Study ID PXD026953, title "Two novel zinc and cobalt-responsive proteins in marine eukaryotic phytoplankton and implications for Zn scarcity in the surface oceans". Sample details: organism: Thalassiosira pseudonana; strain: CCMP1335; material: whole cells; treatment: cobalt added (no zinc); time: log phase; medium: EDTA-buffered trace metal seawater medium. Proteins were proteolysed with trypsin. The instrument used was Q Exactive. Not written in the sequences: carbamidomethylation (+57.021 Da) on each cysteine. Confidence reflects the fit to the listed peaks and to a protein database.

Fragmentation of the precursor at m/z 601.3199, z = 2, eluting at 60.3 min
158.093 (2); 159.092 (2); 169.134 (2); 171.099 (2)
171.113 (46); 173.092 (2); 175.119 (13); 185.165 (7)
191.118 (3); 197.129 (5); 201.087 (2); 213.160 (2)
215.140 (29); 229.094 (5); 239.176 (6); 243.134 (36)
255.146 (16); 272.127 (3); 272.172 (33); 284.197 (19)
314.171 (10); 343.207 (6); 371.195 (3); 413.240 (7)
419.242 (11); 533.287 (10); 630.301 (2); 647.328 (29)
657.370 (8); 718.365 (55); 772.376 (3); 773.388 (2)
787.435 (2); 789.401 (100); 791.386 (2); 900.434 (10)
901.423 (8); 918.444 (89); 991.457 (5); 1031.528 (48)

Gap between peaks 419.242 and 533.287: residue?
Here the gap is 114.045, a match for asparagine (N) with its residue mass of 114.043.

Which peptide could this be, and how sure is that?
1) AVIEAANNFPR [99%]

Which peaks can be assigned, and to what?
175.119: y1; 272.172: y2; 419.242: y3; 533.287: y4; 647.328: y5; 718.365: y6; 789.401: y7; 918.444: y8; 1031.528: y9; 171.113: b2; 284.197: b3; 413.240: b4; 158.093: y1-NH3; 255.146: y2-NH3; 630.301: y5-NH3; 772.376: y7-NH3; 900.434: y8-H2O; 901.423: y8-NH3; 173.092: int(EA-CO); 185.165: int(VI-CO); 201.087: int(EA); 213.160: int(VI); 215.140: int(IE-CO); 229.094: int(NN); 243.134: int(IE); 272.127: int(EAA); 314.171: int(IEA)

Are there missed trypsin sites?
No.

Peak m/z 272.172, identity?
Identity of m/z 272.172: y2 - the last 2 residues (PR), charge 1+.